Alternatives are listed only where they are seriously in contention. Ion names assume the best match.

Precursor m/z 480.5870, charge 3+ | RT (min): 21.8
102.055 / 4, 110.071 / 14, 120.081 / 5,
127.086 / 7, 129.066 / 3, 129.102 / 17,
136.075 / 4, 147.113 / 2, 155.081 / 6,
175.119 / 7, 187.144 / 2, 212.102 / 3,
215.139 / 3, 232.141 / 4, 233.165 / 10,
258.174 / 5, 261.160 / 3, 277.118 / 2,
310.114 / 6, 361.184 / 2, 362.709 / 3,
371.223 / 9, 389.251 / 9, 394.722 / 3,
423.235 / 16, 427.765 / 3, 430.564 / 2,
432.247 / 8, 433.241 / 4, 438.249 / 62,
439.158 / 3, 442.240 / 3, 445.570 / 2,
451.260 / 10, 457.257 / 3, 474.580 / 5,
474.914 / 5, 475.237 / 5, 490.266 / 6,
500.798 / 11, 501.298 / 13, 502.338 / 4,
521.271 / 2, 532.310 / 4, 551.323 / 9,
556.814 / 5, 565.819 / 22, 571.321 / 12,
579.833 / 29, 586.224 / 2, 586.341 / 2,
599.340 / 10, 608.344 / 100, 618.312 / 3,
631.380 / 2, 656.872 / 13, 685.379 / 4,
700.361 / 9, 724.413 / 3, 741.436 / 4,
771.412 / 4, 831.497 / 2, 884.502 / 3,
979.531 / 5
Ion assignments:
102.055	imm E
110.071	imm H
120.081	imm F
175.119	y_1
258.174	y_4^2+
310.114	b_3
362.709	y_6-NH3^2+
371.223	y_6^2+
423.235	y_10^3+
427.765	y_7^2+
439.158	b_4
442.240	y_11^3+
474.580	prec-H2O^3+
474.914	prec-NH3^3+
501.298	y_8^2+
556.814	y_9-H2O^2+
565.819	y_9^2+
586.224	b_5
724.413	y_6-NH3
741.436	y_6
Sequence: DGHEFIPEAIRR (99%)
Chemical formula: C63H98N20O19
Intensity explained: 25%
Bond coverage: 8 of 11
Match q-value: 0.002
Neutral mass: 1438.739 Da
Peptide ends: one end was not made by the enzyme
Residues whose order the peaks leave open: P7-E8, A9-R11

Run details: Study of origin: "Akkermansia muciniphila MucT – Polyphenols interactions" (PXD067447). Biological source: Akkermansia muciniphila ATCC BAA-835. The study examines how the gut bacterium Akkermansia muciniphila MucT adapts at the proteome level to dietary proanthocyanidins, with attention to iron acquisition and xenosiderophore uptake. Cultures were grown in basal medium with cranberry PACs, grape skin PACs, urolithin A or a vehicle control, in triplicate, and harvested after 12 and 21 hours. The sample: strain: MucT (ATCC BAA-835); material: cells; medium: basal medium; treatment: vehicle control; time: 12 h. Digestion: trypsin. MS2 spectra: HCD, acquired on Orbitrap Exploris 480.